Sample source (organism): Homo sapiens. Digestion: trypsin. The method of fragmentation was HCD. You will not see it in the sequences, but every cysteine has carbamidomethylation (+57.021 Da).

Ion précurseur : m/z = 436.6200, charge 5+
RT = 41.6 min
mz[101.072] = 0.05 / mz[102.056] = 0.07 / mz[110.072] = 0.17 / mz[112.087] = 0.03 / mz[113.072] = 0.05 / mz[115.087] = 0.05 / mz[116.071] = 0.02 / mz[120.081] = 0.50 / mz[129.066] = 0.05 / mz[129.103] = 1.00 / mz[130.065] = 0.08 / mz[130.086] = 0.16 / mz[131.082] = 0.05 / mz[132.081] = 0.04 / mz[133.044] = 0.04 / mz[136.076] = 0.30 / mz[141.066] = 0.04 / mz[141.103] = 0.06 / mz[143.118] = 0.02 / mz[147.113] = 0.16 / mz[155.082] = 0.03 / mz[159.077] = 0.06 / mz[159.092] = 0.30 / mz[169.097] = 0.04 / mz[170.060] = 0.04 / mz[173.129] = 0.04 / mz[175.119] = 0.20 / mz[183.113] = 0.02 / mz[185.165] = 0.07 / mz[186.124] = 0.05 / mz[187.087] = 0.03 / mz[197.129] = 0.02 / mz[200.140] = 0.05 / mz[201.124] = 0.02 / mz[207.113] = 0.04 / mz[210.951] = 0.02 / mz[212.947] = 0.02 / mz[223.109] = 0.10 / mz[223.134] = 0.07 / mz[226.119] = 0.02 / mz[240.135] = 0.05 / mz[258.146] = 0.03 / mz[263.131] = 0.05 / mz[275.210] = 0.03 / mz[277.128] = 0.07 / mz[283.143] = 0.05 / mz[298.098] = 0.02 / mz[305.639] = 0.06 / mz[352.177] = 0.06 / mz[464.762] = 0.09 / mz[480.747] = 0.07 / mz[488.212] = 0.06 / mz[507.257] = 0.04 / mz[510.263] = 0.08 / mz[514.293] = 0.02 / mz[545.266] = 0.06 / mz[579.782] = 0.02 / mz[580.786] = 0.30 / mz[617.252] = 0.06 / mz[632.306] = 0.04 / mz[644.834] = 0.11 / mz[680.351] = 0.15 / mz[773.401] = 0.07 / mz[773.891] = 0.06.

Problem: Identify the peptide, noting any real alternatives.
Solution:
#1 VGKDSFWAKAEKEEENRR	90%

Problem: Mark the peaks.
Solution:
- immonium E, 102.06
- immonium R-17, 112.09
- immonium F, 120.08
- a2, 129.10
- immonium W, 159.09
- y1, 175.12
- internal GK, 186.12
- internal AK, 200.14
- y3^2+, 223.13
- internal EK-18, 240.14
- internal EK, 258.15
- y5^2+, 352.18
- y7^2+, 480.75
- b9^2+, 510.26
- y8^2+, 545.27
- y9^2+, 580.79
- y15^3+, 632.31
- y10^2+, 644.83
- y11^2+, 680.35
- y12^2+, 773.40

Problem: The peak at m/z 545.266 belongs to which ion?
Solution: Ion y8^2+ is the peak at m/z 545.266: the last 8 residues (EKEEENRR), charge 2+.